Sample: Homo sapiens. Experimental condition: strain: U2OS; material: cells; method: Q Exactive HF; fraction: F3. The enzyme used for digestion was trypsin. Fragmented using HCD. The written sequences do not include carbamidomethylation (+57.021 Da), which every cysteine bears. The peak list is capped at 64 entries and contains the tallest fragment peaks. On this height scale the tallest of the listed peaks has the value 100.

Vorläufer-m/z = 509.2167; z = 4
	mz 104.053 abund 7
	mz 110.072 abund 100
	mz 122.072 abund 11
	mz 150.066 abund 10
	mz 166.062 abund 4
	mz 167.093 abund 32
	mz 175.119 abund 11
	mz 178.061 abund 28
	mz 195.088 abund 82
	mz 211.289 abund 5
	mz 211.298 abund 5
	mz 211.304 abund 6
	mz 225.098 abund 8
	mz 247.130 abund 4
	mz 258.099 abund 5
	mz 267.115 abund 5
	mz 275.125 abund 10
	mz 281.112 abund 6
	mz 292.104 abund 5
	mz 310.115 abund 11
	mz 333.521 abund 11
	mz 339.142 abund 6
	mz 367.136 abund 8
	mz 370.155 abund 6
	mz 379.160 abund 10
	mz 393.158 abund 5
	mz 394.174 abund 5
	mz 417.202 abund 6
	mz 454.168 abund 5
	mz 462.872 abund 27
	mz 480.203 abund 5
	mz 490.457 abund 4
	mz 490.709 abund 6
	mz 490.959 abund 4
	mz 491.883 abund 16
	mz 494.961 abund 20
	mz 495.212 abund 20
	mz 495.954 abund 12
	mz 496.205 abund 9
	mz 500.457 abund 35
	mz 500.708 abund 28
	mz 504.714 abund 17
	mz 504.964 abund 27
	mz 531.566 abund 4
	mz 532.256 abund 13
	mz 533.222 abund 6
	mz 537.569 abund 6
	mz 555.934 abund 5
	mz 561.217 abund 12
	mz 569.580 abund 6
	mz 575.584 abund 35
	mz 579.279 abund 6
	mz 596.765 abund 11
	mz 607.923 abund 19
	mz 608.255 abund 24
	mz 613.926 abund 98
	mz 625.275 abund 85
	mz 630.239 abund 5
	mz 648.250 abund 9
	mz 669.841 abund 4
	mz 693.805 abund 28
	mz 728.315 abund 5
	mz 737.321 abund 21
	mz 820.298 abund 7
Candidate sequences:
* GHDGGHSHGGDMSN[+0.9840]RPVCR, 99%
Modifications: deamidation on N14 | Calculated mass: 2032.8340 Da | Precursor error: +1.8 ppm | Intensity explained: 69% | Protein: Serine/threonine-protein phosphatase 1 regulatory subunit 10 (PPP1R10, Q96QC0) | Precursor neutral mass: 2032.838 Da
Fragment ions: 110.072: imm H, 613.926: y17^3, 625.275: y11^2, 195.088: b2, 575.584: y16^3, 167.093: a2, 693.805: y12^2, 504.964: p-NH3^4, 462.872: y12^3, 737.321: y13^2, 495.212: y18^4 isotope, 494.961: y18^4, 504.714: p-H2O^4, 491.883: y13^3, 561.217: b6, 596.765: y10^2, 175.119: y1, 310.115: b3, 648.250: b7, 367.136: b4, 225.098: int(HS), 104.053: imm M, 339.142: a4, 537.569: y14^3, 533.222: a6, 281.112: b6^2, 393.158: b8^2, 292.104: b3-H2O, 630.239: b7-H2O, 728.315: y13-H2O^2